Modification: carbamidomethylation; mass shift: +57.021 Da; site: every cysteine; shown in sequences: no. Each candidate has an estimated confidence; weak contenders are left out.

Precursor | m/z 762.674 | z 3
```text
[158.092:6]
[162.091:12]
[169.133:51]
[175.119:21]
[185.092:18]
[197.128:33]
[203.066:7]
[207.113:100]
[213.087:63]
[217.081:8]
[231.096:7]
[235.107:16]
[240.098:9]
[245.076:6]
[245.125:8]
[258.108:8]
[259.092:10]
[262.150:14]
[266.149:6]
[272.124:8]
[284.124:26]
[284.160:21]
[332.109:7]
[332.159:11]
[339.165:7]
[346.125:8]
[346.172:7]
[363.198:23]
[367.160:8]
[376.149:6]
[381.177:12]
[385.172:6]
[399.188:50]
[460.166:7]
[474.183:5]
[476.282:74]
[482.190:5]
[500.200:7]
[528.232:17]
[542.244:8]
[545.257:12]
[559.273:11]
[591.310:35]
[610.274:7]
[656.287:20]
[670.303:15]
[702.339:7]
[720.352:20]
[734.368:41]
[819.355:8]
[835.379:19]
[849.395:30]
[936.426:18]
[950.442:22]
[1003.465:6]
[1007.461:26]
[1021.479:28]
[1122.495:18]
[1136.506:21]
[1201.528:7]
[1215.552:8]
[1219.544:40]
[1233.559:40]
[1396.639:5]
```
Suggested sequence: SFPVSDE(me)QYPDATDEDLTSR
P(correct): 0.50
Could also be: SFPVSD(me)EQYPDATDEDLTSR 0.20; SFPVSDEQYPDATD(me)EDLTSR 0.10; something else 0.20
Matched peaks, taking the likeliest candidate: 158.092: y1-NH3, 169.133: int(PV-CO), 175.119: y1, 185.092: int(PD-CO), 197.128: int(PV), 203.066: int(SD), 207.113: a2, 213.087: int(PD), 217.081: int(TD), 231.096: int(DE(me)-CO), 235.107: b2, 245.076: int(DE), 245.125: y2-NH3, 259.092: int(DE(me)), 262.150: y2, 266.149: int(PVS-H2O), 272.124: int(E(me)Q), 284.124: int(PDA), 284.160: int(PVS), 332.159: b3, 346.125: int(SDE(me)), 346.172: y3-NH3, 363.198: y3, 376.149: int(YPD), 385.172: int(PDAT), 399.188: int(PVSD), 474.183: int(SDE(me)Q), 476.282: y4, 500.200: int(PDATD), 542.244: int(PVSDE(me)), 591.310: y5, 610.274: y11 2+, 670.303: int(PVSDE(me)Q), 702.339: y6-H2O, 720.352: y6, 835.379: y7, 936.426: y8, 1007.461: y9, 1122.495: y10, 1201.528: y11-H2O, 1219.544: y11

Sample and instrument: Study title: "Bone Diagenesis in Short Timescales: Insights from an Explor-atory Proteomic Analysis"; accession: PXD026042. The sample was sourced from Rattus rattus. Exploratory bottom-up proteomics of rat limb bones to see how post-mortem conditions affect bone protein decay over short forensic timescales. Whole carcasses and excised fleshed limbs were exposed on a plastic surface, and defleshed bones were buried in soil. Samples were retrieved at intervals over 28 weeks, with 0-week controls. The sample: material: limb bone; extract: acid-insoluble guanidine hydrochloride extract. Enzyme: trypsin. What were the spectra measured on? Q Exactive HF.